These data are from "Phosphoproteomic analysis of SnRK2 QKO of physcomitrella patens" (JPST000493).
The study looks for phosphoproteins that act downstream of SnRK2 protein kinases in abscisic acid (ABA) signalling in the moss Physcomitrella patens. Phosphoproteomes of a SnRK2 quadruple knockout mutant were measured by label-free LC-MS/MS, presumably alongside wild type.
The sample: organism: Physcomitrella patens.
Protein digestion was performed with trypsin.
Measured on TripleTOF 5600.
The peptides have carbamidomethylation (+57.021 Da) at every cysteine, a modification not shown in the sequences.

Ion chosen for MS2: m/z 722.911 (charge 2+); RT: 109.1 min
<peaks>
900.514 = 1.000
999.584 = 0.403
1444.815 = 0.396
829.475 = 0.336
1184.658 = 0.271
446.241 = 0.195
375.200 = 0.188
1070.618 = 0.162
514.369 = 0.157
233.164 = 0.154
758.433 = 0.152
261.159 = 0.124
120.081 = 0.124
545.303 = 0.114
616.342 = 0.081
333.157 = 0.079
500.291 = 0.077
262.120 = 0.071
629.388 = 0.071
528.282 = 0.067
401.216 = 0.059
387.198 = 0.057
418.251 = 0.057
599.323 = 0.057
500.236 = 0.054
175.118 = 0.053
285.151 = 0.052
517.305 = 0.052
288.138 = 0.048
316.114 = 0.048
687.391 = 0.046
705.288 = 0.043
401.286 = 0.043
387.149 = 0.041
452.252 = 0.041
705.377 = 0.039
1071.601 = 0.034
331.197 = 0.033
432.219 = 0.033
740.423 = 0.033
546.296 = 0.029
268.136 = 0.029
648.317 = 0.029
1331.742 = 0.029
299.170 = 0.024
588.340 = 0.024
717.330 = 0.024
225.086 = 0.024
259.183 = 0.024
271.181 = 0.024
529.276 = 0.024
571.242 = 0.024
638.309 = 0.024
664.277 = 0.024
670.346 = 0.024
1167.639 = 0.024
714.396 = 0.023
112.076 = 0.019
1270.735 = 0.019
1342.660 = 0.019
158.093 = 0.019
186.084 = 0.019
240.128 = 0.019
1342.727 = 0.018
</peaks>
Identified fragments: imm(F) at 120.081 | y1-NH3 at 158.093 | y1 at 175.118 | a2 at 233.164 | b2 at 261.159 | int FN at 262.120 | int AED at 316.114 | int FNA at 333.157 | b3 at 375.200 | int AAED at 387.149 | y3 at 401.286 | b4 at 446.241 | y9^2 at 500.291 | y4 at 514.369 | b5-NH3 at 528.282 | b5 at 545.303 | b6-NH3 at 599.323 | b6 at 616.342 | y5 at 629.388 | b7-NH3 at 670.346 | b7 at 687.391 | precursor-NH3^2 at 714.396 | y6-H2O at 740.423 | y6 at 758.433 | y7 at 829.475 | y8 at 900.514 | y9 at 999.584 | y10 at 1070.618 | y11-NH3 at 1167.639 | y11 at 1184.658 | y12 at 1331.742 | precursor at 1444.815
Proposed sequence: LFNAVAAEDLIIR (confidence 99%)
PTMs: none
Cleavages seen: 11 of 12
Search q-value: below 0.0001
Measured neutral mass: 1443.807 Da
Order not shown by the fragments: none